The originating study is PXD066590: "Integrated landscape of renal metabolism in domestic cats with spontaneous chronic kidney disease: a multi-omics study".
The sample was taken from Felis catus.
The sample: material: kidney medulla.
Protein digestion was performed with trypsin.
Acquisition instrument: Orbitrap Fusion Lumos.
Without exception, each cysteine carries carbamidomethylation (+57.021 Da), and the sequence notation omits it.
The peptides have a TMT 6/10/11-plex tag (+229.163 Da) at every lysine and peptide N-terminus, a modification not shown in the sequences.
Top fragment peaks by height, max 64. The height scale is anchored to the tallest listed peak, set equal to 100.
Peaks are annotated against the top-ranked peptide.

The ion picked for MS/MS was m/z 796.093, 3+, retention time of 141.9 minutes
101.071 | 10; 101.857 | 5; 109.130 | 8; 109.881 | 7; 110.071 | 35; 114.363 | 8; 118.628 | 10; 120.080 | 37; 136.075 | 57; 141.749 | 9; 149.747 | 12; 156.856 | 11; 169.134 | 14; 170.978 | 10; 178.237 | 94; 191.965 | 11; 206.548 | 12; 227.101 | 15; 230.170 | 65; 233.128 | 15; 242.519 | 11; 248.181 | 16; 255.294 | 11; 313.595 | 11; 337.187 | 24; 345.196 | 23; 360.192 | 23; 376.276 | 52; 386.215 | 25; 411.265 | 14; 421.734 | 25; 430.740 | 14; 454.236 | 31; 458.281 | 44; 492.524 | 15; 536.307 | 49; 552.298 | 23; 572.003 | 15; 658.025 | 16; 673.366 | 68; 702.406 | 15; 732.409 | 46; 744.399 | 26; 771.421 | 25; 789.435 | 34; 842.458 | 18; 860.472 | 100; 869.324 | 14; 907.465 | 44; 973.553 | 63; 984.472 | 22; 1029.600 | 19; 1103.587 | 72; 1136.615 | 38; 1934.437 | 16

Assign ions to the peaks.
[(860.472, "b6"), (1103.587, "y7"), (673.366, "y3"), (230.170, "intact tag"), (973.553, "b7"), (136.075, "Imm-Y"), (376.276, "y1"), (536.307, "y2"), (458.281, "b2"), (907.465, "y5"), (1136.615, "b8"), (120.080, "Imm-F"), (110.071, "Imm-H"), (789.435, "b5"), (454.236, "y5(2+)"), (744.399, "y4"), (771.421, "b5-H2O"), (337.187, "y3(2+)"), (345.196, "b1"), (552.298, "y7(2+)"), (360.192, "internal-PVY"), (842.458, "b6-H2O"), (702.406, "b4")]

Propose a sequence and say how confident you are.
DIPFSAIYFPVYAHCK, probability 0.99

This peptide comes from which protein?
EF-hand domain-containing protein (SLC25A12, A0ABI7Z6T5), residues 491 to 506.

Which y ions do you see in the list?
y1, y2, y3, y4, y5 and y7.

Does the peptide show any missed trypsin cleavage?
Missed cleavages: none.

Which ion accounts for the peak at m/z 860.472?
Ion: b6. m/z: 860.472. Corresponds to the first 6 residues (DIPFSA), charge 1+.